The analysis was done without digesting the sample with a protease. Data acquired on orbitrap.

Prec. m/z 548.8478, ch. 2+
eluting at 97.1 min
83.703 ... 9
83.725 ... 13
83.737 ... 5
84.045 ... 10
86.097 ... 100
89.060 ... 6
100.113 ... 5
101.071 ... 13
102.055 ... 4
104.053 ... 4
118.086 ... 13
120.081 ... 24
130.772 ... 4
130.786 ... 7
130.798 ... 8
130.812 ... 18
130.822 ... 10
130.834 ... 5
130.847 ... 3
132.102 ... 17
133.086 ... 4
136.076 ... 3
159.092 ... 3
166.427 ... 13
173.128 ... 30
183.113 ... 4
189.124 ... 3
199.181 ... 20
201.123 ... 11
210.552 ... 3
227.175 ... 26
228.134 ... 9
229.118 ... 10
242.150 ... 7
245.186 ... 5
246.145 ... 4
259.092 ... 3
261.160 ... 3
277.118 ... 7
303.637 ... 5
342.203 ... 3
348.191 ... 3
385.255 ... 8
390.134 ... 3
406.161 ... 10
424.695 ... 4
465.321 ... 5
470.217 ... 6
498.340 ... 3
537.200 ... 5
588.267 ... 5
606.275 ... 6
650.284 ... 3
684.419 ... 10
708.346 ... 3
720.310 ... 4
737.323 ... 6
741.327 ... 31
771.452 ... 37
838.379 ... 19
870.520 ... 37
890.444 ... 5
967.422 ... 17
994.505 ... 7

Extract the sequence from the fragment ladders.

With m/z 548.8478 and charge 2+, the precursor has a neutral mass of 1095.681 Da.

y-ion ladder, read starting at the C-terminus, from H2O plus a proton (19.018):
y1 132.102: +113.084 = L/I
y3 385.255: +253.153 = perhaps P + R (order unknown)
y4 498.340: +113.085 = L/I
y5 684.419: +186.079 = W
y6 771.452: +87.033 = S
y7 870.520: +99.068 = V
Going from the last y ion to the whole peptide (MH+): 226.17 = a gap consistent with L/I + L/I

So far the sequence reads [gap 226.17]VSWL[gap 253.153]L, with masses in place of the unread parts. Read L as L or I.

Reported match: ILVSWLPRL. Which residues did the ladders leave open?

The gap of 226.17 is IL, calculated 226.168.
The gap of 253.153 is PR, calculated 253.154.
Peptide mass: 1095.680 Da (calculated).

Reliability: near certain, 99%
Fragment annotation:
- 86.097: imm(L/I)
- 132.102: y1
- 159.092: imm(W)
- 199.181: a2
- 227.175: b2
- 385.255: y3
- 498.340: y4
- 684.419: y5
- 771.452: y6
- 870.520: y7